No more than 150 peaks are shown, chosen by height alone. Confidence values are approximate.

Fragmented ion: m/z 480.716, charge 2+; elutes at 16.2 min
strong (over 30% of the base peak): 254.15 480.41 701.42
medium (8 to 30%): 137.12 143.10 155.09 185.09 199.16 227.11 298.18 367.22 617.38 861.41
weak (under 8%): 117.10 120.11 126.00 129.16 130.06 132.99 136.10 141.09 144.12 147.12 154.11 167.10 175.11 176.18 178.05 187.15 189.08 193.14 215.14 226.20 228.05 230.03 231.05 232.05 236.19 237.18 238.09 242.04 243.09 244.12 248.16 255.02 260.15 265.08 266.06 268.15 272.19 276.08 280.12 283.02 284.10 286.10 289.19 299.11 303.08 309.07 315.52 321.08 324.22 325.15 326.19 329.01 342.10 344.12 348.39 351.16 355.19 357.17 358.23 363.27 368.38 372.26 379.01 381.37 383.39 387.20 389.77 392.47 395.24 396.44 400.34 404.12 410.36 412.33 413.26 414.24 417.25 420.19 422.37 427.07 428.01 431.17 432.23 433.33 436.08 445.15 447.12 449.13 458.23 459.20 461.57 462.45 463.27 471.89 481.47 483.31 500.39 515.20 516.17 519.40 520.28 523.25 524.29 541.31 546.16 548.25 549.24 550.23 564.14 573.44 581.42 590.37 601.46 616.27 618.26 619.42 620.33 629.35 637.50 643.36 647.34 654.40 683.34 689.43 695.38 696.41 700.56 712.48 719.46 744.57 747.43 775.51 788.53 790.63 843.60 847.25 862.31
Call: VC(cam)C(cam)QDIR(+10)
Confidence: 99%
Chemical formula: C30[13C]6H63N9[15N]4O13S2
Share of listed intensity explained: 22%
Bonds covered: 6 of 6
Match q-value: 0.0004
Source protein: pre-rRNA 2'-O-ribose RNA methyltransferase FTSJ3 (FTSJ3, Q8IY81)
Position in protein: 292-298
Neutral mass: 959.417 Da
Identified fragments:
ion	m/z
y1	185.09
a2	232.05
b2	260.15
y2	298.18
y3	413.26
y3 M+1	414.24
b3	420.19
y6^2	431.17
parent-H2O^2	471.89
y4-NH3	524.29
y4	541.31
b4	548.25
y5-H2O	683.34
y5	701.42
y6	861.41
y6 M+1	862.31

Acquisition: Organism(s): Homo sapiens. SILAC-labelled HEK293 Flp-In T-REx cells, siRNA knockdown for 72 h, equal lysate amounts mixed, urea lysis, reduction/alkylation, tryptic in-solution digestion; Vanquish Neo UHPLC coupled to Orbitrap Ascend Tribrid. Recorded for this sample: strain: HEK293 Flp-In T-REx; material: whole cell lysate; medium: SILAC DMEM high glucose with 10% dialyzed FBS; time: 72 h after siRNA transfection; silac mix: TRABD siRNA versus non-targeting siRNA. Protein digestion was performed with trypsin. MS2 spectra: HCD, acquired on Orbitrap Ascend. Fragment tolerance: 0.5 m/z.